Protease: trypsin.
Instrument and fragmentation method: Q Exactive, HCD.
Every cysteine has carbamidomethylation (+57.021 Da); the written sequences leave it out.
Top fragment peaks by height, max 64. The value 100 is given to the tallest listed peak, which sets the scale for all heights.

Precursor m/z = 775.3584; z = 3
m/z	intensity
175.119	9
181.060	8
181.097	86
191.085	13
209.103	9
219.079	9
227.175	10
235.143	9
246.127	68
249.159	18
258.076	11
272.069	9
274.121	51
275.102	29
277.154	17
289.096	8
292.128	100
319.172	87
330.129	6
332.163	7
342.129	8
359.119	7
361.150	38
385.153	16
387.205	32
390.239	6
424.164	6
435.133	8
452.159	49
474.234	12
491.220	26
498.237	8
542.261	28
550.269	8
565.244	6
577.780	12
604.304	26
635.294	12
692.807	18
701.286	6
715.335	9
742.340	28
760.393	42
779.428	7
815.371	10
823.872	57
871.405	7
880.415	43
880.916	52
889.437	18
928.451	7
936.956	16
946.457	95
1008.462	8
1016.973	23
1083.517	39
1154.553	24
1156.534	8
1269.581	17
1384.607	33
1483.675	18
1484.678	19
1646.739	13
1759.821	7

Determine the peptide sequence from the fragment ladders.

Precursor m/z 775.3584, charge 3+, neutral mass 2323.053 Da.

With water plus a proton (19.018) as the starting point, the y ladder from the C-terminus reads:
y1 175.119: +156.101 = R
y3 319.172: +144.053 = a gap, perhaps G + S
y5 491.220: +172.048 = a gap, perhaps D + G
y6 604.304: +113.084 = L/I
y ion 760.393: +156.089 = a gap, perhaps R, or G + V
y ion 889.437: +129.044 = E
y ion 946.457: +57.020 = G
y ion 1083.517: +137.060 = H
y ion 1154.553: +71.036 = A
y ion 1269.581: +115.028 = D
y ion 1384.607: +115.026 = D
y ion 1483.675: +99.068 = V
y ion 1646.739: +163.064 = Y
y ion 1759.821: +113.082 = L/I
Beyond the last y ion, up to the whole peptide (MH+): 564.24 = a gap, left open

Series: b; read from: N-terminus; start: a proton (1.007):
b2 292.128: +291.121 = a gap, perhaps Q + Y
b3 452.159: +160.031 = C(+57.02)
b4 565.244: +113.085 = L/I

Together the steps give [291.121 Da]CLLYVDDAHGE[156.089 Da]L[172.048 Da][144.053 Da]R, with each open stretch written as its mass. Leu and Ile weigh the same, so both are written L.

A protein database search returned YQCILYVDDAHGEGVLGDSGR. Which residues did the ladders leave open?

291.121: YQ, 291.122 by calculation
156.089: GV, 156.090 by calculation
172.048: GD, 172.048 by calculation
144.053: SG, 144.053 by calculation
Calculated mass 2323.054 Da; observed 2323.053 Da.

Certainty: near certain
Peaks accounted for: y1 175.119; AH internal 209.103; IL internal 227.175; LY-CO internal 249.159; b2-H2O 274.121; b2-NH3 275.102; LY internal 277.154; QC internal 289.096; b2 292.128; y3 319.172; VDD internal 330.129; CIL internal 387.205; ILY internal 390.239; a3 424.164; b3-NH3 435.133; b3 452.159; y5 491.220; y11^2 542.261; CILY internal 550.269; b4 565.244; y12^2 577.780; y6 604.304; y13^2 635.294; y14^2 692.807; y15^2 742.340; y8 760.393; y16^2 823.872; y17-H2O^2 871.405; y17^2 880.415; y17^2 isotope 880.916; y9 889.437; y10-H2O 928.451; y18^2 936.956; y10 946.457; y19-NH3^2 1008.462; y19^2 1016.973; y11 1083.517; y12 1154.553; y13 1269.581; y14 1384.607; y15 1483.675; y15 isotope 1484.678; y16 1646.739; y17 1759.821